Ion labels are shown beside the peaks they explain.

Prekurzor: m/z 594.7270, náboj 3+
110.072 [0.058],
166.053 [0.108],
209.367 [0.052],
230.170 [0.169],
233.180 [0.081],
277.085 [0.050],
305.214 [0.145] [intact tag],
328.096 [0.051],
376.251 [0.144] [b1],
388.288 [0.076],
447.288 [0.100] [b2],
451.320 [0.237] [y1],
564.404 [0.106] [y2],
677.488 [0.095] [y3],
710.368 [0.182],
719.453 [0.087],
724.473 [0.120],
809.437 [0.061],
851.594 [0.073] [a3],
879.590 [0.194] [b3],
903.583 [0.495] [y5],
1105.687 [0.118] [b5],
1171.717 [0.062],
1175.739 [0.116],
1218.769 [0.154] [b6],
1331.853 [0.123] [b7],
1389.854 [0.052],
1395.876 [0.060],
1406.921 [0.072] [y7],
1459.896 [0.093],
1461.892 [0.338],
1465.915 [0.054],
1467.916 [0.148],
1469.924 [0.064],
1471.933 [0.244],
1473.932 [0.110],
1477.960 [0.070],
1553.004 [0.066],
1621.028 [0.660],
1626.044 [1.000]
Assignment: [TMTpro]-AAK[TMTpro]PELIK[TMTpro], secure
Mods: a TMTpro tag on the N-terminus, a TMTpro tag on K3 and a TMTpro tag on K8; Monoisotopic mass: 1781.1596 Da; Explained intensity: 33%; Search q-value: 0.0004; Protein match: Serine/threonine-protein kinase VRK1 (VRK1, A0A9F2KVT7); Position in protein: 89-96; Organism: Python bivittatus

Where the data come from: The sample was prepared from Python bivittatus. Experimental condition: material: heart ventricle tissue; mixed: pooled feeding timepoints (TMT multiplex). Proteolysis was carried out with trypsin. Acquisition was done on Q Exactive HF-X. Processing: isotope clusters collapsed and converted to charge 1; other peaks left as measured.